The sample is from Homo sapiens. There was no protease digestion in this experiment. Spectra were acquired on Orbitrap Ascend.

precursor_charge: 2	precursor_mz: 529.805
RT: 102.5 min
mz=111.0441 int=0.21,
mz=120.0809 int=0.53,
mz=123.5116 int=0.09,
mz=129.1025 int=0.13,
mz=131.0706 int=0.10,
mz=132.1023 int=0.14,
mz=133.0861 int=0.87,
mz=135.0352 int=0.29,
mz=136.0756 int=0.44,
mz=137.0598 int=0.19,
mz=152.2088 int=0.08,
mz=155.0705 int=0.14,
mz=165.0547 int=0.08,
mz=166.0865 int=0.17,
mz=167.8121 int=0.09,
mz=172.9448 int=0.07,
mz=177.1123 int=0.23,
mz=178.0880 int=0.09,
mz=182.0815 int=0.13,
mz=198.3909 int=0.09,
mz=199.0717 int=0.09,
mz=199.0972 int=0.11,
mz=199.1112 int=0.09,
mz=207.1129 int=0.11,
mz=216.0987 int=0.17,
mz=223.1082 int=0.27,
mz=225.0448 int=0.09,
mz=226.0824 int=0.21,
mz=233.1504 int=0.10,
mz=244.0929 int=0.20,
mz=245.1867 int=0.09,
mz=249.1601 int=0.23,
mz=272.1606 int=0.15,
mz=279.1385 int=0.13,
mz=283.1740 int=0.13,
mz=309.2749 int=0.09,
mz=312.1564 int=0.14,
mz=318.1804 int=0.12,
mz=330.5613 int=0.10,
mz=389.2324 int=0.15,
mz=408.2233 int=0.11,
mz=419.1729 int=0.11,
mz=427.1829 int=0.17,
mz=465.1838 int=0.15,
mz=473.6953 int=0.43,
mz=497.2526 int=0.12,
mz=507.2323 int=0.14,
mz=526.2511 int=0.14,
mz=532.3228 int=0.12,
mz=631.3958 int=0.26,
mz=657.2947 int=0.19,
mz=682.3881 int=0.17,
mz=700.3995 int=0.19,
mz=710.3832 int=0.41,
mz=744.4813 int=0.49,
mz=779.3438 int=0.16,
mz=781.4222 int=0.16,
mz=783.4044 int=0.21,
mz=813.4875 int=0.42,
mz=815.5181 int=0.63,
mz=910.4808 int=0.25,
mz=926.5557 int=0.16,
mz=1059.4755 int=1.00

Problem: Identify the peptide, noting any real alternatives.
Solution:
- NEALVRMLL, 99%

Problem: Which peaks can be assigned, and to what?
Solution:
815.5181: y7
744.4813: y6
631.3958: y5
910.4808: b8-NH3
226.0824: b2-H2O
244.0929: b2
216.0987: a2
926.5557: y8-H2O
132.1023: y1
532.3228: y4
245.1867: y2

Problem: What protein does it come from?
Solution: Ankyrin repeat domain-containing protein 22 (ANKRD22, Q5VYY1), residues 114 to 122.

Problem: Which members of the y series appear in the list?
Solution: y1, y2, y4, y5, y6 and y7.

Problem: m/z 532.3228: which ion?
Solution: m/z 532.3228 represents y4, namely the last 4 residues (RMLL), charge 1+.